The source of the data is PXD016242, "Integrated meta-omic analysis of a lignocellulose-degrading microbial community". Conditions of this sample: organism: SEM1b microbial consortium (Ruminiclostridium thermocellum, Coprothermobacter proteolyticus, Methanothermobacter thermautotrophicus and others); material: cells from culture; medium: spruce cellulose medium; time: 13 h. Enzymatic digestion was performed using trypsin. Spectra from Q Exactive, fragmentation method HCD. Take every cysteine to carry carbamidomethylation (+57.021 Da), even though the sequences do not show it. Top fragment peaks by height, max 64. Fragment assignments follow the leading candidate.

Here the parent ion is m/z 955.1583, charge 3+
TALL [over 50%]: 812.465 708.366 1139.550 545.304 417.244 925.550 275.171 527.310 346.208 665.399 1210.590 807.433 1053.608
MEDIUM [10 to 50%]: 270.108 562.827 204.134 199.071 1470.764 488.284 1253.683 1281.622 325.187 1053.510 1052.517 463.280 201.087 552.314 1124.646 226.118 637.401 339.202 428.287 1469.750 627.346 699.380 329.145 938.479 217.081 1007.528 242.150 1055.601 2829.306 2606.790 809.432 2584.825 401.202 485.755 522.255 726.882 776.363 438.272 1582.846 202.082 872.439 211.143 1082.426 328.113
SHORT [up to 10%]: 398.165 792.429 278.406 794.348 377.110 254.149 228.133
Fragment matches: 204.134 [y2], 275.171 [y3], 346.208 [y4], 417.244 [y5], 488.284 [y6], 545.304 [y7], 708.366 [y8], 807.433 [y9], 938.479 [y10], 1052.517 [y11], 1139.550 [y12], 1210.590 [y13], 1281.622 [y14], 211.143 [b2], 339.202 [b3], 438.272 [b4], 552.314 [b6], 665.399 [b7], 812.465 [b8], 925.550 [b9], 1053.608 [b10], 1124.646 [b11], 1253.683 [b12], 1469.750 [b14], 1582.846 [b15], 637.401 [a7], 199.071 [int. ES-H2O], 201.087 [int. AE], 202.082 [int. SN], 217.081 [int. ES], 226.118 [int. PQ], 228.133 [int. QV], 242.150 [int. IQ], 325.187 [int. PQV], 329.145 [int. QAE], 401.202 [int. SELA]
Matches:
* LPQVGGIFIQAESELAASNMVYGAAAAGK, probability 0.98
Modified residues: none; Molecular formula: C127H203N33O40S; Matched intensity: 72%; Backbone bonds with an ion: 24 of 28; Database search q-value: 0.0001; Organism: Coprothermobacter proteolyticus; Residues the ladder does not order: L1-P2, S13-E14, G28-K29